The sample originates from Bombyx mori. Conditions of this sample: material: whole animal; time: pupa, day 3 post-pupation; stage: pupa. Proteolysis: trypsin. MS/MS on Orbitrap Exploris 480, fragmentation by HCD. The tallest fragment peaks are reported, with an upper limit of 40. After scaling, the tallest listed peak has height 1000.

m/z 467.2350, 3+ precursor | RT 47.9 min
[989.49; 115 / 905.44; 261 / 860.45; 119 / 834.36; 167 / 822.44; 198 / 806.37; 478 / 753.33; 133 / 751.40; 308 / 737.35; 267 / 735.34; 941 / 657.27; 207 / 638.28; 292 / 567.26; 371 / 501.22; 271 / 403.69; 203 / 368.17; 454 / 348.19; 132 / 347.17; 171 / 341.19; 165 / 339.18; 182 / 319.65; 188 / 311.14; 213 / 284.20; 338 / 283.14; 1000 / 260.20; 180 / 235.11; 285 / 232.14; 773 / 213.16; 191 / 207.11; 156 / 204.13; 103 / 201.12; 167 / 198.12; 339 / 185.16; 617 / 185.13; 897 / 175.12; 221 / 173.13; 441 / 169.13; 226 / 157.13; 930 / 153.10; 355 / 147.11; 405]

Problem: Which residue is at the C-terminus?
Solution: Lysine, symbol K.

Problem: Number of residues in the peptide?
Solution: Its length is 12 residues.

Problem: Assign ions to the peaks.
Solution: y1 (147.11); y2 (204.13); a2 (283.14); int. ALV (284.20); b2 (311.14); y5^2 (319.65); y3 (341.19); int. YAL (348.19); y6^2 (368.17); y7^2 (403.69); y4 (501.22); y5 (638.28); y6 (735.34); y7 (806.37); y8 (905.44)

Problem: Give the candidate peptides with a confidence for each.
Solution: FYALVAPHC[Carbamidomethyl]HGK
Probability: 0.99